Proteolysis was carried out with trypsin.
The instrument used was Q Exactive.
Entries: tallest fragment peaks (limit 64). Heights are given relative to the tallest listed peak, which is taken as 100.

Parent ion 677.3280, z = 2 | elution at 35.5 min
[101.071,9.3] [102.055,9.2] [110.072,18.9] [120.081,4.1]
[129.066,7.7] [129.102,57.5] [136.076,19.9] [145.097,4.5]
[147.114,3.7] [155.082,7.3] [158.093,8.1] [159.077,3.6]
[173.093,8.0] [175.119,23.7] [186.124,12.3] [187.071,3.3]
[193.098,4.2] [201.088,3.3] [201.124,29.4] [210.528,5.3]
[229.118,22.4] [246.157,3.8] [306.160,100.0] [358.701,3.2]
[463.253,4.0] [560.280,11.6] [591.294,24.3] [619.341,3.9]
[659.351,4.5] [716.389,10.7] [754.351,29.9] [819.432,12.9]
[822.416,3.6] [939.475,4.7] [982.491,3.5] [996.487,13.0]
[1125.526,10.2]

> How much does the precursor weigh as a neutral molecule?
Multiplying (m/z − 1.00728) by 2 gives a neutral mass of 1352.641 Da.

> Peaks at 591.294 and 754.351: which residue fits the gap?
The spacing comes out at 163.057. That corresponds to tyrosine (Y), residue mass 163.063.

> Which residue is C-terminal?
Arginine, written R.

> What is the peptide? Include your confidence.
VEEGGKYGLDMR (almost certain)

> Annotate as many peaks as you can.
175.119 [y1] | 306.160 [y2] | 591.294 [y5] | 754.351 [y6] | 939.475 [y8] | 996.487 [y9] | 1125.526 [y10] | 229.118 [b2] | 158.093 [y1-NH3] | 201.124 [a2] | 159.077 [internal-EG-CO] | 186.124 [internal-GK] | 187.071 [internal-EG] | 102.055 [immonium E] | 136.076 [immonium Y]

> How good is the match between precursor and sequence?
The calculated m/z is 677.3270, so the error is +1.5 ppm.

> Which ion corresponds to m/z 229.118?
The m/z 229.118 peak is b2, meaning the first 2 residues (VE), charge 1+.

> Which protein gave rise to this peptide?
S1 RNA-binding domain containing protein (BN1205_009410, B9PVI9), residues 190 to 201.

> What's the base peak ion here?
Ion: y2. m/z: 306.160. Corresponds to the last 2 residues (MR), charge 1+.